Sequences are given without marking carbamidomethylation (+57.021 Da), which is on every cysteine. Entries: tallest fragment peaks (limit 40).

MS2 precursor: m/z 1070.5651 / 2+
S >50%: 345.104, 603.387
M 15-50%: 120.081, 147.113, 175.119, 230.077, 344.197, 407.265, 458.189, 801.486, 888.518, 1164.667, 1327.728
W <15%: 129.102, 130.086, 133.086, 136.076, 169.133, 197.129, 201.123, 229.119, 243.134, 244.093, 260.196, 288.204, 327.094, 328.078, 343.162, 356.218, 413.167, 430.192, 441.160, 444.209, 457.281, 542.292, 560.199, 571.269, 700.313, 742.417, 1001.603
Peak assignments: 120.081 Imm-F, 129.102 y1-H2O, 130.086 y1-NH3, 136.076 Imm-Y, 147.113 y1, 169.133 internal PV-CO, 197.129 internal PV, 201.123 internal LS, 229.119 internal DI, 230.077 b2, 243.134 internal IE, 260.196 y2, 327.094 b3-H2O, 328.078 b3-NH3, 343.162 internal NDI, 344.197 internal PVF, 345.104 b3, 356.218 internal IIE, 407.265 y3, 430.192 a4, 441.160 b4-NH3, 457.281 internal PVFL, 458.189 b4, 542.292 internal PTPVF, 571.269 b5, 603.387 y5, 700.313 b6, 801.486 y7, 888.518 y8, 1001.603 y9, 1164.667 y10, 1327.728 y11
Suggested sequence: DNDIIEIYYLSPTPVFLK, near certain
Chemical formula: C102H154N20O30 | Monoisotopic mass: 2139.1140 Da | Share of listed intensity explained: 87% | Cleavages seen: 14 of 17 | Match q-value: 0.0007 | Residues whose order the peaks leave open: D1-N2, P12-T13, P14-V15

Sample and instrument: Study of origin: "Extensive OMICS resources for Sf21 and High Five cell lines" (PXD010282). Species in the dataset: Spodoptera frugiperda and Trichoplusia ni. Sample conditions: strain: Sf21; material: cells; extract: tryptic peptides, high pH reversed-phase prefractionated; method: MaxQuant Andromeda peak list, HCD FTMS. The proteins underwent trypsin digestion. The peak lists were processed by MaxQuant, which moves fragments of known charge to their 1+ m/z.